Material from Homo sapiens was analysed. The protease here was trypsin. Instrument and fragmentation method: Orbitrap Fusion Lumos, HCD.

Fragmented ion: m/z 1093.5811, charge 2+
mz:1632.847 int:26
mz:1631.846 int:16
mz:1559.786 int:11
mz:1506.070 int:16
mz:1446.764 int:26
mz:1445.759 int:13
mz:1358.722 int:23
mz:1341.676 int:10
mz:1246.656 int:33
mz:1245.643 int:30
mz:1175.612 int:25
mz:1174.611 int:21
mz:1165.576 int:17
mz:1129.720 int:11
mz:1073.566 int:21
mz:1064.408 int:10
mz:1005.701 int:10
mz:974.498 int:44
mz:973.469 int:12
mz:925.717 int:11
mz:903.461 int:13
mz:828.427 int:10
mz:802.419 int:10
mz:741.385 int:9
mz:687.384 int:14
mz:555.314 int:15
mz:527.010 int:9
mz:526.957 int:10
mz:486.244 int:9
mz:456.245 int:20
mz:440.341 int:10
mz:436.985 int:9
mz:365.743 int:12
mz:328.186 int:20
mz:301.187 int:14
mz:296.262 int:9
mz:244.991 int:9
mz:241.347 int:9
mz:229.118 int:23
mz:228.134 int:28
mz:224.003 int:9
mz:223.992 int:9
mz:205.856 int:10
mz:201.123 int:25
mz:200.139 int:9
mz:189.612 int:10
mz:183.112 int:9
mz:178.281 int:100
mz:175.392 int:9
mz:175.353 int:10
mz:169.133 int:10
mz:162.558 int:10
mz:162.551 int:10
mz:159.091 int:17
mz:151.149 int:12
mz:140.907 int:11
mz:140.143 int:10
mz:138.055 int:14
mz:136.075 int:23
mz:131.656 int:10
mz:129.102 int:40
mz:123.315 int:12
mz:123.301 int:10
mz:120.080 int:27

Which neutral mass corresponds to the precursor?
Neutral mass: 2185.148 Da; formula: (m/z − 1.00728) × 2.

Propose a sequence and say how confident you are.
1. DLVQVWSLATVATDLC(cam)LGPK (secure, 99%)

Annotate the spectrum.
y9+ = 974.50, y1-H2O+ = 129.10, y12+ 13C = 1246.66, y12+ = 1245.64, y15+ 13C = 1632.85, y11+ 13C = 1175.61, a2+ = 201.12, b2+ = 229.12, y13+ = 1358.72, y11+ = 1174.61, y10+ = 1073.57, b3+ = 328.19, b4+ = 456.25, immonium W = 159.09, y15+ = 1631.85, b5+ = 555.31, y3+ = 301.19, y6+ = 687.38, y14+ = 1445.76, y8+ = 903.46, b7+ = 828.43, y7+ = 802.42, b6+ = 741.39